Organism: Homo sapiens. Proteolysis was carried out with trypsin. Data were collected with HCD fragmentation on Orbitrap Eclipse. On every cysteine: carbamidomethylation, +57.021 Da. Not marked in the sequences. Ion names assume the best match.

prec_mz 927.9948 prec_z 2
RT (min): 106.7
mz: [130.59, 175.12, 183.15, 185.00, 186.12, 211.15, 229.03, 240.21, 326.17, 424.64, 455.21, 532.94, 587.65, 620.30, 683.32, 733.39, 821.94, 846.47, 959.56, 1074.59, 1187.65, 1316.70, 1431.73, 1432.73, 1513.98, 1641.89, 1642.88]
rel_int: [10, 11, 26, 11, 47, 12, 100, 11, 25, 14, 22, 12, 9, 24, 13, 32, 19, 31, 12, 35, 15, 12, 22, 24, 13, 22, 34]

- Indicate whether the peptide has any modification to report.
  Nope.

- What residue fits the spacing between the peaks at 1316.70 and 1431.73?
  Gap 115.03: aspartate (D), residue mass 115.03.

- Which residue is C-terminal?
  R = arginine.

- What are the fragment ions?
  175.12 -> y1 | 183.15 -> int. PL-CO | 186.12 -> a2 | 211.15 -> int. PL | 326.17 -> int. PLD | 455.21 -> int. PLDE | 620.30 -> y5 | 733.39 -> y6 | 846.47 -> y7 | 959.56 -> y8 | 1074.59 -> y9 | 1187.65 -> y10 | 1316.70 -> y11 | 1431.73 -> y12 | 1432.73 -> y12 13C | 1641.89 -> y14 | 1642.88 -> y14 13C

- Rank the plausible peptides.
  NVPLDEIDLLIQETSR
Probability: 99%